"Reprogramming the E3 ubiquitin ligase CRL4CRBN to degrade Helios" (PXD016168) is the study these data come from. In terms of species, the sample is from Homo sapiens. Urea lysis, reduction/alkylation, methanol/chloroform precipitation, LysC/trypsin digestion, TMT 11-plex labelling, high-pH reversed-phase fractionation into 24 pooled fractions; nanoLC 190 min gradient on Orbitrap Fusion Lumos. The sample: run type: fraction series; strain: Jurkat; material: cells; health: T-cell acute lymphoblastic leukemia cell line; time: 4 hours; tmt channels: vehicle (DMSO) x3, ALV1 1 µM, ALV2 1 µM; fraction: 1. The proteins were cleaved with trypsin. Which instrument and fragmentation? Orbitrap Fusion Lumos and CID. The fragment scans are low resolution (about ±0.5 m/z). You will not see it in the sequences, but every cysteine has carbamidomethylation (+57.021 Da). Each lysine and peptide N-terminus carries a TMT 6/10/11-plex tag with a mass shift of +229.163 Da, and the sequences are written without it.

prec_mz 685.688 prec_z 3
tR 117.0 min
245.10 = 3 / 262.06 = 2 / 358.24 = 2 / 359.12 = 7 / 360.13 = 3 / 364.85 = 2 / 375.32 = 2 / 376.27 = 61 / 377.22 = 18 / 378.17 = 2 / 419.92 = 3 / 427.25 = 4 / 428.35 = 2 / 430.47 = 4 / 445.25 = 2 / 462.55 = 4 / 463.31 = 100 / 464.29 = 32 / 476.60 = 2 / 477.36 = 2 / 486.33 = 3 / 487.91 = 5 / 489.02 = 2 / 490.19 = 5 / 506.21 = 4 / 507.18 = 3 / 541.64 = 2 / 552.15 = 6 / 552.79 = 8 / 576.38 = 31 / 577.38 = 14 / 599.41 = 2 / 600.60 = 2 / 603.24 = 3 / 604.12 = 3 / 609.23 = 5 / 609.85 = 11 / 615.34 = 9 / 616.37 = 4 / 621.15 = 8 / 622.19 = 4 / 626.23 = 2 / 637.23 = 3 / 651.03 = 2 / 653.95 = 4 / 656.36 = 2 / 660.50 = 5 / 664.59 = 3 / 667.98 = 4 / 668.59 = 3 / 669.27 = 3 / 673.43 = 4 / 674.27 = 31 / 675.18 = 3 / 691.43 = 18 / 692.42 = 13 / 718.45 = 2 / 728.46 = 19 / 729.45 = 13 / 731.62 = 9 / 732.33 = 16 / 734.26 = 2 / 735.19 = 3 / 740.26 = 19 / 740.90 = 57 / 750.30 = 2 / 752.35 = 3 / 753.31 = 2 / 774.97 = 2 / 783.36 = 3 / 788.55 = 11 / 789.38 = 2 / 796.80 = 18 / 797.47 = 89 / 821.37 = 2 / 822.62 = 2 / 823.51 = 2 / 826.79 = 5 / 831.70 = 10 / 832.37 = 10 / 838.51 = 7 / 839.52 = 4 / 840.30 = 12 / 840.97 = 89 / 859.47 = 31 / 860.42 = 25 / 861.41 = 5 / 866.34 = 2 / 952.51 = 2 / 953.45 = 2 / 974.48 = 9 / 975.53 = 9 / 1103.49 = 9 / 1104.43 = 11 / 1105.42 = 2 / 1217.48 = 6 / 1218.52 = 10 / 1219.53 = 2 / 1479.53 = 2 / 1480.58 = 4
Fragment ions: 463.31 [y2], 376.27 [y1], 464.29 [y2+i], 859.47 [b5], 576.38 [y3], 728.46 [b4], 740.26 [b10²⁺], 796.80 [b11²⁺], 691.43 [y4], 377.22 [y1+i], 577.38 [y3+i], 840.30 [b12²⁺], 1103.49 [b7], 615.34 [b3], 974.48 [b6], 731.62 [b10-H2O²⁺], 838.51 [y5], 1217.48 [b8], 487.91 [b6²⁺], 673.43 [y4-H2O], 839.52 [y5+i], 616.37 [b3+i], 486.33 [b2], 952.51 [y6]
Peptide call: QQELMDENFDLSK (0.99)
PTMs: only the fixed ones
Matched intensity: 43%
Bonds covered: 11 of 12
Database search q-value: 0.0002
Protein match: Calcium-binding and coiled-coil domain-containing protein 2 (CALCOCO2, Q13137)
Protein positions: 300-312
Organism: Homo sapiens
Precursor neutral mass: 2054.042 Da